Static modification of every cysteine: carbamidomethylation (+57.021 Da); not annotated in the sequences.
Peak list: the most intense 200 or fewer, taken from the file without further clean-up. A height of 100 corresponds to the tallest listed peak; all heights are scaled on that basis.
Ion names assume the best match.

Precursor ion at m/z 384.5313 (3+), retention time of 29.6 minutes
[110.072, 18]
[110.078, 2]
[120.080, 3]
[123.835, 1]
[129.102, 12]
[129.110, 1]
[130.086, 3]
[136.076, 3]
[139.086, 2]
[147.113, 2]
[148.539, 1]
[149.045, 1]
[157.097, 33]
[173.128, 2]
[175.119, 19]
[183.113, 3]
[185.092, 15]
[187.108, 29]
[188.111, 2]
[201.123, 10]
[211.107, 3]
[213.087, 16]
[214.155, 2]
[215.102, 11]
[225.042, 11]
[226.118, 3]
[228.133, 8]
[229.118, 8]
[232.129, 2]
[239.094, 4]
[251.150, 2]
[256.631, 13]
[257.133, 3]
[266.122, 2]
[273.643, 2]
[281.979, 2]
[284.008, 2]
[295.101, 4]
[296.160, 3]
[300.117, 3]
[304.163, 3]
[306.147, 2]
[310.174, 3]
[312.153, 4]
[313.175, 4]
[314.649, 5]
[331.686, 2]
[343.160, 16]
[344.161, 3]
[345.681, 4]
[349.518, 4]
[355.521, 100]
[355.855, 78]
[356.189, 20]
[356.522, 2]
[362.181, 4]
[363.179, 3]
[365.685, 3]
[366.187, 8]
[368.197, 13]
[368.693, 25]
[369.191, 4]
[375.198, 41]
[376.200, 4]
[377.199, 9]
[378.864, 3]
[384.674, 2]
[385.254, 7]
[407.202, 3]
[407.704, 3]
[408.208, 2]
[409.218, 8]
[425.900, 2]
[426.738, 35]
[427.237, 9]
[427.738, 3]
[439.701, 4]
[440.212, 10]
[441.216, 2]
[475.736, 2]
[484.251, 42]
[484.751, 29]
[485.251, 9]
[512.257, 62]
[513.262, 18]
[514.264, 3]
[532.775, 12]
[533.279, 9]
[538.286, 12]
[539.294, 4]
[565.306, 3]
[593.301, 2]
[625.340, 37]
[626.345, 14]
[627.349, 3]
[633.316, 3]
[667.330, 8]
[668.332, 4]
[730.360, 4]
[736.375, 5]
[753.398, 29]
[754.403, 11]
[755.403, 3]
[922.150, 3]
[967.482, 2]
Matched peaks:
175.119: y1+ +R
304.163: y2+ +E
375.198: y3+ +A
512.257: y4+ +H
256.631: y4++
625.340: y5+ +I
313.175: y5++
753.398: y6+ +Q
377.199: y6++
426.738: y7++ +V
967.482: y8+ +D
484.251: y8++
532.775: y9++ +P
355.521: y9+++
185.092: b2+ +SP
300.117: b3+ +D
736.375: y6-NH3+
368.197: y6-H2O++
368.693: y6-NH3++
475.736: y8-NH3++
157.097: a2+
187.108: int DV-CO
213.087: int PD
215.102: int DV
228.133: int VQ
251.150: int IH
312.153: int PDV
343.160: int DVQ
440.212: int PDVQ
110.072: immonium H
188.111: int DV-CO iso1
257.133: y4++ iso1
344.161: int DVQ iso1
355.855: y9+++ iso1
356.189: y9+++ iso2
356.522: y9+++ iso3
369.191: y6-NH3++ iso1
376.200: y3+ iso1
427.237: y7++ iso1
427.738: y7++ iso2
441.216: int PDVQ iso1
484.751: y8++ iso1
485.251: y8++ iso2
513.262: y4+ iso1
514.264: y4+ iso2
533.279: y9++ iso1
626.345: y5+ iso1
627.349: y5+ iso2
754.403: y6+ iso1
755.403: y6+ iso2
Sequence: SPDVQIHAER (99%)
Theoretical neutral mass: 1150.5731 Da
Cleavages seen: 9 of 9
Residues whose order the peaks leave open: none

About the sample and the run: The sample was prepared from Homo sapiens. The technique used to fragment the peptides was HCD.